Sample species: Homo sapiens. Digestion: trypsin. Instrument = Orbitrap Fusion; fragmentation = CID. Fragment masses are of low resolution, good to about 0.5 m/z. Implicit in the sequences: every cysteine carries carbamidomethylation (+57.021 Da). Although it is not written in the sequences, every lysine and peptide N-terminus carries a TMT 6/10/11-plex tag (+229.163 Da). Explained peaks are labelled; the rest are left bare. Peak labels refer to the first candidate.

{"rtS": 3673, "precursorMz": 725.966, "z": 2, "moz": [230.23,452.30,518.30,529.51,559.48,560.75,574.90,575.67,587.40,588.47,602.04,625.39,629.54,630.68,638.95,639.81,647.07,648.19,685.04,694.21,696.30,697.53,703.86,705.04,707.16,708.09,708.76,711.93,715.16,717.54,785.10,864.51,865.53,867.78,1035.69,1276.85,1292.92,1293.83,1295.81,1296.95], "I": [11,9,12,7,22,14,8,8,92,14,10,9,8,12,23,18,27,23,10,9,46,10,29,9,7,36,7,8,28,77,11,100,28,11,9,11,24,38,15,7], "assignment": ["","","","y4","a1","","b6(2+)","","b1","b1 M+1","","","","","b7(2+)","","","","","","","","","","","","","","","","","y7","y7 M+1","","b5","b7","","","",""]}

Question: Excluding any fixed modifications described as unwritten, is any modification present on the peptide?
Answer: The answer is no.

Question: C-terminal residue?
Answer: R, arginine.

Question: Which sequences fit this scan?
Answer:
* KPHTLLQR, very strong

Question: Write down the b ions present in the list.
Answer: b1, b5, b6 and b7.

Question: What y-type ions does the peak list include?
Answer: y4 and y7.